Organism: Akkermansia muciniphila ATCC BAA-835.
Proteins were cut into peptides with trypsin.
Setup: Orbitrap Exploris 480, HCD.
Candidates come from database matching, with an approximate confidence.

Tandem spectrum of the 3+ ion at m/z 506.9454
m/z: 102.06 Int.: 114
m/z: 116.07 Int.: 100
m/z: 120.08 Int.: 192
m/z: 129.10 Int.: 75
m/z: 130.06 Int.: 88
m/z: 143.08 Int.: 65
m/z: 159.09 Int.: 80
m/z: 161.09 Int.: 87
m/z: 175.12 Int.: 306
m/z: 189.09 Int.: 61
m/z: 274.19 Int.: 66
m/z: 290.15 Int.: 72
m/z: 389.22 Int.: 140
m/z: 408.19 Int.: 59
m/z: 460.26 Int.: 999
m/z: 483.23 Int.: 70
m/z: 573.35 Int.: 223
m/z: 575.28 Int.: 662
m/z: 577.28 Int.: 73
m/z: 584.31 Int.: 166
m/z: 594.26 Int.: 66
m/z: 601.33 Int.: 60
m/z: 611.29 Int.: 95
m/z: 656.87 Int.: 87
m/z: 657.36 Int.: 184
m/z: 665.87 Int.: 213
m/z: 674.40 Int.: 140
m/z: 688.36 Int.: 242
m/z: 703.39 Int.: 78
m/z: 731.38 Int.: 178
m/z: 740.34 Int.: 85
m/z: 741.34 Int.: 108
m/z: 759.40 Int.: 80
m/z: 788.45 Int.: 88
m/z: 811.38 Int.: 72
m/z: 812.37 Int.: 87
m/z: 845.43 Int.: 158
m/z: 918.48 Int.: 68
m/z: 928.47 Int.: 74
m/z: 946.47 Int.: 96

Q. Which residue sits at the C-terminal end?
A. R = arginine.

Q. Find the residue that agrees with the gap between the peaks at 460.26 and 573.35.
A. Between the peaks lies a gap of 113.09, matching leucine or isoleucine (L/I), for which the residue mass is 113.08.

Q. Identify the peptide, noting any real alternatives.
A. STARPAFNTIWVR
Match confidence: almost certain

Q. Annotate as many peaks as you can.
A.
460.26: y3
175.12: y1
573.35: y4
665.87: y11^2
120.08: immonium F
731.38: b7
584.31: b6
845.43: b8
674.40: y5
946.47: b9
788.45: y6
161.09: a2
656.87: y11-H2O^2
159.09: immonium W
703.39: a7
928.47: b9-H2O
918.48: y7-NH3
274.19: y2
189.09: b2
Likely interfering peptide: EGKWQEALDAVDR (3+), giving y2 290.15, y3 389.22, y5 575.28, y6 688.36, y7 759.40